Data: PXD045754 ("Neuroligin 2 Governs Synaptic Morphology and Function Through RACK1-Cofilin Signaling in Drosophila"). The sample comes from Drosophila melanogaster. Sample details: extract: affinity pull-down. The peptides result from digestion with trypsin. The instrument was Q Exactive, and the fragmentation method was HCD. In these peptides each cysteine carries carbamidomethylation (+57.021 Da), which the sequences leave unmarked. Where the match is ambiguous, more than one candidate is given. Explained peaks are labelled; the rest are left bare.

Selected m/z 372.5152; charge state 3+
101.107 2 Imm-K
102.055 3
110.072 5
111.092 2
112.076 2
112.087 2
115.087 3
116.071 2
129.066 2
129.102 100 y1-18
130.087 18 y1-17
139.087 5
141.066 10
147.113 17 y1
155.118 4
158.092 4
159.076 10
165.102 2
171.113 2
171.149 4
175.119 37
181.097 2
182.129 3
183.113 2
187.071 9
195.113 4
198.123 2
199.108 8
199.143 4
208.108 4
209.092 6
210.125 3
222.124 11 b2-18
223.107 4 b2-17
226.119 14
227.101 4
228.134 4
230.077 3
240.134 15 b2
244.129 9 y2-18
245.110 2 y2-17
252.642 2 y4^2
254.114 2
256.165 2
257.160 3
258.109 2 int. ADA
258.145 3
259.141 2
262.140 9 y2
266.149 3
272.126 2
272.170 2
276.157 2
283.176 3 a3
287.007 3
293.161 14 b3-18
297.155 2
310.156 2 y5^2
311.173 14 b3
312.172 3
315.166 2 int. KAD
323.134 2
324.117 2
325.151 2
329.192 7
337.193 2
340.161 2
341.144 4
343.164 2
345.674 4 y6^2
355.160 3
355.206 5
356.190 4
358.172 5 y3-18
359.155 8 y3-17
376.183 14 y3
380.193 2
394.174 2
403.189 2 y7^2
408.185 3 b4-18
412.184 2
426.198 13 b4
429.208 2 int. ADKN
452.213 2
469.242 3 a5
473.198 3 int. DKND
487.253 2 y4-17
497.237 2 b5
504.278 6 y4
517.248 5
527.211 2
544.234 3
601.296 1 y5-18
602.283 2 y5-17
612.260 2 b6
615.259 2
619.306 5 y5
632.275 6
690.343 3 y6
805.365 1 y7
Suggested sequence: (pyro)-QKADADKNDK
Confidence: 99%
Mods: cyclisation to pyroglutamate on the N-terminus
Elemental formula: C45H74N14O19
Mass error: -1.5 ppm
Explained intensity: 54%
Backbone bonds with an ion: 8 of 9
Protein: Heat shock protein 83 (Hsp83, P02828)
Protein positions: 633-642
Order taken from the database: Q1-K2